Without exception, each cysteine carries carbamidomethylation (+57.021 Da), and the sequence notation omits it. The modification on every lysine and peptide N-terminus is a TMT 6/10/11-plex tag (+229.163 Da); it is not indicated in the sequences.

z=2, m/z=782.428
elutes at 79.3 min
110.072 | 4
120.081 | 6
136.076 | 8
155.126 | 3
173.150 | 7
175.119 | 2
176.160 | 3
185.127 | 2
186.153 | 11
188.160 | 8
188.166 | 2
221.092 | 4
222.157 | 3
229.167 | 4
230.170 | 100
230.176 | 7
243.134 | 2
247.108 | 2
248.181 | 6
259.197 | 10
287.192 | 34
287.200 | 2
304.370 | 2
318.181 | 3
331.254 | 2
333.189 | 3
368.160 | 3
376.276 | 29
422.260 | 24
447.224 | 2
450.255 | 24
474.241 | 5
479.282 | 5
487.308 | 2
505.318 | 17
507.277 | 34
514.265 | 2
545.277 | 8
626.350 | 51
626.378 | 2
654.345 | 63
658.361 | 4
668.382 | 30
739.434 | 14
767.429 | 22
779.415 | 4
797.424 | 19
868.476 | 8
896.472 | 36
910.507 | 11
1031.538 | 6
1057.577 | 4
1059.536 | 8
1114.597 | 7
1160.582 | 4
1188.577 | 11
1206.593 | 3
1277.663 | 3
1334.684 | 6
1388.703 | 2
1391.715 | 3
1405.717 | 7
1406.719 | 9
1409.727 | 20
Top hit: GYGFIEYEK
Posterior probability: 99%
Could also be: nothing close
Mods: only the fixed ones
Elemental formula: C69[13C]8H112N12[15N]2O20
Calculated monoisotopic mass: 1562.8386 Da
Intensity explained: 81%
Bonds covered: 8 of 8
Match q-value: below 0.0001
Protein: Poly(U)-binding-splicing factor PUF60 (PUF60, Q9UHX1)
Taxon: Homo sapiens
Fragment assignments:
110.072 | 4 [unassigned]
120.081 | 6 [imm(F)]
136.076 | 8 [imm(Y)]
155.126 | 3 [unassigned]
173.150 | 7 [unassigned]
175.119 | 2 [unassigned]
176.160 | 3 [unassigned]
185.127 | 2 [unassigned]
186.153 | 11 [unassigned]
188.160 | 8 [unassigned]
188.166 | 2 [unassigned]
221.092 | 4 [internal-YG]
222.157 | 3 [unassigned]
229.167 | 4 [unassigned]
230.170 | 100 [cleaved tag]
230.176 | 7 [unassigned]
243.134 | 2 [internal-IE]
247.108 | 2 [unassigned]
248.181 | 6 [unassigned]
259.197 | 10 [a1]
287.192 | 34 [b1]
287.200 | 2 [unassigned]
304.370 | 2 [unassigned]
318.181 | 3 [internal-GFI]
331.254 | 2 [unassigned]
333.189 | 3 [unassigned]
368.160 | 3 [internal-YGF]
376.276 | 29 [y1]
422.260 | 24 [a2]
447.224 | 2 [internal-GFIE]
450.255 | 24 [b2]
474.241 | 5 [unassigned]
479.282 | 5 [a3]
487.308 | 2 [y2-H2O]
505.318 | 17 [y2]
507.277 | 34 [b3]
514.265 | 2 [unassigned]
545.277 | 8 [unassigned]
626.350 | 51 [a4]
626.378 | 2 [unassigned]
654.345 | 63 [b4]
658.361 | 4 [unassigned]
668.382 | 30 [y3]
739.434 | 14 [a5]
767.429 | 22 [b5]
779.415 | 4 [y4-H2O]
797.424 | 19 [y4]
868.476 | 8 [a6]
896.472 | 36 [b6]
910.507 | 11 [y5]
1031.538 | 6 [a7]
1057.577 | 4 [y6]
1059.536 | 8 [b7]
1114.597 | 7 [y7]
1160.582 | 4 [a8]
1188.577 | 11 [b8]
1206.593 | 3 [unassigned]
1277.663 | 3 [y8]
1334.684 | 6 [unassigned]
1388.703 | 2 [unassigned]
1391.715 | 3 [unassigned]
1405.717 | 7 [unassigned]
1406.719 | 9 [unassigned]
1409.727 | 20 [unassigned]

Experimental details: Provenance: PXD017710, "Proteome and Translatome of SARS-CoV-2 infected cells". This sample is of Homo sapiens origin. Conditions of this sample: run type: fraction series; material: cells; fraction: 4. The sample was digested using trypsin. How were the spectra acquired? On Q Exactive HF, using HCD.